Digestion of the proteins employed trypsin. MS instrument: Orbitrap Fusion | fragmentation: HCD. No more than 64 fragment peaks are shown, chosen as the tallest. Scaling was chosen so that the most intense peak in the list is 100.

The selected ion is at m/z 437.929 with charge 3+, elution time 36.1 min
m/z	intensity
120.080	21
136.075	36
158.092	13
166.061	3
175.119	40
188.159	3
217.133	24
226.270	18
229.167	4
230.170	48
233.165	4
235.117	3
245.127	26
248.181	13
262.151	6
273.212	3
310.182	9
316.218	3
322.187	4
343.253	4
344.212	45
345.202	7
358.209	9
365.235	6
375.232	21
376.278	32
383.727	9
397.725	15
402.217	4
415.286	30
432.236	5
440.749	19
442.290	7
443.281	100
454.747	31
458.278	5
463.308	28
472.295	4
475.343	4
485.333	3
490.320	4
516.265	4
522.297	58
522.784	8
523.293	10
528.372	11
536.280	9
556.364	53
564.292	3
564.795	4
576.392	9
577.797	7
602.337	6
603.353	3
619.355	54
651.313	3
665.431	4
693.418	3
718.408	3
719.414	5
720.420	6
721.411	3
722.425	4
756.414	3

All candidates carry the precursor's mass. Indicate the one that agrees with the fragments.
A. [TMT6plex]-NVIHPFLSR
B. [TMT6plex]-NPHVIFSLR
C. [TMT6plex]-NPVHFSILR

Final answer: A, [TMT6plex]-NVIHPFLSR. Compare the matched b and y ions: 11 for A, 4 for B and 2 for C.

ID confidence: high
Marked peaks: 120.080 (imm. F), 158.092 (y1-NH3), 175.119 (y1), 230.170 (cleaved tag), 235.117 (internal HP), 245.127 (y2-NH3), 262.151 (y2), 310.182 (y5 2+), 316.218 (a1), 344.212 (b1), 358.209 (y3-NH3), 375.232 (y3), 415.286 (a2), 443.281 (b2), 522.297 (y4), 528.372 (a3), 556.364 (b3), 619.355 (y5), 665.431 (a4), 693.418 (b4), 756.414 (y6)